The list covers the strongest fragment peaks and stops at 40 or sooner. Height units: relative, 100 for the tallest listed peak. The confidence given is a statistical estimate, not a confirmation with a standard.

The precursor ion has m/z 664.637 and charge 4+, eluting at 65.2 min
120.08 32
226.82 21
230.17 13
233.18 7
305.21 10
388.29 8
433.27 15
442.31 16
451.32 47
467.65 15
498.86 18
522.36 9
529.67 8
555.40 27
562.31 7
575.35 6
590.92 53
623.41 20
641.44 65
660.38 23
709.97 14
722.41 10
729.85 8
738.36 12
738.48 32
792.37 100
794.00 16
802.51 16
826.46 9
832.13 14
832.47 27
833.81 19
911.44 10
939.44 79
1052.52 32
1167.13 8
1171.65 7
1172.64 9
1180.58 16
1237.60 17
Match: (tmtpro)-QEDDFIQGHTALLK(tmtpro)K(tmtpro), 0.99
PTMs: a TMTpro tag on the N-terminus, a TMTpro tag on K14 and a TMTpro tag on K15 | Elemental formula: C101[13C]21H198N24[15N]6O34 | Explained intensity: 75% | Order taken from the database: none
Assignments: 792.37 [b4], 939.44 [b5], 641.44 [y6^2], 590.92 [y5^2], 451.32 [y1], 1052.52 [b6], 738.48 [y8^2], 120.08 [imm F], 555.40 [y4^2], 660.38 [precursor-NH3^4], 498.86 [y3^2], 1237.60 [b8], 794.00 [y9-NH3^2], 1180.58 [b7], 802.51 [y9^2], 442.31 [y2^2], 433.27 [b1], 709.97 [y7^2], 738.36 [b10^2], 305.21 [tag ion], 911.44 [a5], 562.31 [b2]

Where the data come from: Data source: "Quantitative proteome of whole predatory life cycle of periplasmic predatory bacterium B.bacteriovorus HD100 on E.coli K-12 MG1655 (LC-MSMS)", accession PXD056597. This sample is of Bdellovibrio bacteriovorus HD100 origin. Sample conditions: strain: HD100 and K-12 MG1655; material: cell pellet; genotype: wild type; medium: Ca/HEPES buffer. Protease for the digest: trypsin. The experiment used Orbitrap Fusion Lumos as its mass spectrometer.